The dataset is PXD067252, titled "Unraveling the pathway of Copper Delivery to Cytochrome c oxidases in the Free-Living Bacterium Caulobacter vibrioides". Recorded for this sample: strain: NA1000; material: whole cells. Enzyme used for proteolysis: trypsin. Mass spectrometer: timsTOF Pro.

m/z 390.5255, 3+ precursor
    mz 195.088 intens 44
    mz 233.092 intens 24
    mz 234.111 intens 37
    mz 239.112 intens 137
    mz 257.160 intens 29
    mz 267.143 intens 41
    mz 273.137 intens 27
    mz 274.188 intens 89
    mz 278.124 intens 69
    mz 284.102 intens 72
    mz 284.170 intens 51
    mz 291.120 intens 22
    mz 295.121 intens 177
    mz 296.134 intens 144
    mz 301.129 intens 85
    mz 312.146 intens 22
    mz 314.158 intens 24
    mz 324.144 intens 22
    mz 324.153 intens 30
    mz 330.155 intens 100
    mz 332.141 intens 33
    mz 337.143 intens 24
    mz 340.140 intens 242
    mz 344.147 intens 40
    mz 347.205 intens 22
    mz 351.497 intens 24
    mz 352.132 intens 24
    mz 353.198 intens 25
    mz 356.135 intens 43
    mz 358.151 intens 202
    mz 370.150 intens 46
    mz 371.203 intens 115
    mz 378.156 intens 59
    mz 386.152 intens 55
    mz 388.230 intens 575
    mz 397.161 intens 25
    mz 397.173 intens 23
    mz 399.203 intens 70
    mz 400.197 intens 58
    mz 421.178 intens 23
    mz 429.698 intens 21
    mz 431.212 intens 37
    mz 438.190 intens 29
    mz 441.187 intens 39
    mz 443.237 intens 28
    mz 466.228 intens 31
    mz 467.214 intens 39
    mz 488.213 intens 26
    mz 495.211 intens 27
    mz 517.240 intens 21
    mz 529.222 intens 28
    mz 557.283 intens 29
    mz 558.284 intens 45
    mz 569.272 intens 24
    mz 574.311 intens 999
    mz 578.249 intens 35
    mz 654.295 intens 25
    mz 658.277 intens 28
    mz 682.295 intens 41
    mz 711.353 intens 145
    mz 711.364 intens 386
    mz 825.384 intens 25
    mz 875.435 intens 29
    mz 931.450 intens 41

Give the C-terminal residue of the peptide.
It is arginine (R).

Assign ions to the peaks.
{"y2": 274.188, "y3": 388.230, "y4": 574.311, "y5": 711.364, "y7": 931.450, "y7^2+": 466.228, "b2": 239.112, "b3": 296.134, "y2-17": 257.160, "y3-17": 371.203, "y4-17": 557.283, "b3-18": 278.124, "b4-18": 441.187, "b5-18": 578.249, "int(HG)": 195.088, "int(YH)": 301.129, "int(HW)": 324.144, "int(HGY)": 358.151, "int(WNV)": 400.197, "int(HGYH)": 495.211}

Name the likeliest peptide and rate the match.
THGYHWNVR (near certain, 99%)

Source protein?
Non-specific DNA-binding protein Dps/iron-binding ferritin-like antioxidant protein/ferroxidase (CCNA_02966, A0A0H3CBW7), residues 35 to 43.